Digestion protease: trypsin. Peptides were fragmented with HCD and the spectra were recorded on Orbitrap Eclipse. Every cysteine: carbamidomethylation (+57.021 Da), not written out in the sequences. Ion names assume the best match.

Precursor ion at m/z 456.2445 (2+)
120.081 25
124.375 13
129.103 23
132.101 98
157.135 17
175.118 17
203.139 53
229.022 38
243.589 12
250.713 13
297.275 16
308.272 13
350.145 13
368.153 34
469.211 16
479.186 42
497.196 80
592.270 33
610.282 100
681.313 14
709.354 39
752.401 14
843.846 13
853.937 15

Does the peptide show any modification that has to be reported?
No, there is none to report.

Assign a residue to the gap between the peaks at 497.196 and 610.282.
A gap of 113.086 fits leucine or isoleucine (L/I), residue mass 113.084.

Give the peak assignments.
132.101 (y(1) +L), 203.139 (y(2) +A), 368.153 (b(3) +ETH), 497.196 (b(4) +E), 610.282 (b(5) +I), 709.354 (b(6) +V), 350.145 (b(3)-H2O), 479.186 (b(4)-H2O), 592.270 (b(5)-H2O)

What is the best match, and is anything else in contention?
#1 ETHEIVAL: very likely
#2 ETHEIVAI: long shot